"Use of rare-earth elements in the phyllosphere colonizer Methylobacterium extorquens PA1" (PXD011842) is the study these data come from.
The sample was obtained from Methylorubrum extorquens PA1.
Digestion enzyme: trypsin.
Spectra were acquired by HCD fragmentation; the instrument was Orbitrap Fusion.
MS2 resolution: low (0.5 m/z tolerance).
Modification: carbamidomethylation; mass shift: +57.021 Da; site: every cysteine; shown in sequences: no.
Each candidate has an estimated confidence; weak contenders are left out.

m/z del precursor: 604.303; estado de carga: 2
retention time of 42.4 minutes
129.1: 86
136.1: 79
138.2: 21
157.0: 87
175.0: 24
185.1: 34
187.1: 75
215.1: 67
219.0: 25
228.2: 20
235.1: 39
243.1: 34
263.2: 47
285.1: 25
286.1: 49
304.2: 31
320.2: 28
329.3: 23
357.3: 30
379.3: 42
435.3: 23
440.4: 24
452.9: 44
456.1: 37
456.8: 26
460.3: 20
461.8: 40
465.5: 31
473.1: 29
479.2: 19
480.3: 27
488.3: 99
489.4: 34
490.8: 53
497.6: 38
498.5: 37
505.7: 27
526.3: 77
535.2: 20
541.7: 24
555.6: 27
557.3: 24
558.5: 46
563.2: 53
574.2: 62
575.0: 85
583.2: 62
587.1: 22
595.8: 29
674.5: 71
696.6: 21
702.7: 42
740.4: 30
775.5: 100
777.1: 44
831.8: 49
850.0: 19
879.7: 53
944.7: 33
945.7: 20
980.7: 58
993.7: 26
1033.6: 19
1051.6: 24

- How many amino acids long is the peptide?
  It has 11 residues.

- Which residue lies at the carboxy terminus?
  Residue: arginine (R).

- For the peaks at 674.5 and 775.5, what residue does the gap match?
  It works out to 101.0, which fits threonine (T) (residue mass 101.0).

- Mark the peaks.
  175.0: y1 +R | 488.3: y4 +VTL | 674.5: y6 +GE | 775.5: y7 +T | 461.8: y8^2 +M[+15.9949] | 215.1: b2 +DV | 286.1: b3 +A | 187.1: a2 | 489.4: y4+i

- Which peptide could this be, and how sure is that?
  DVAM[+15.9949]TGEVTLR
Reliability: 98%

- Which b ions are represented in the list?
  b2 and b3.

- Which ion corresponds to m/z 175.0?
  At m/z 175.0: y1, corresponding to the last residue (R), charge 1+.

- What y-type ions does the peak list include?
  y1, y4, y6, y7 and y8.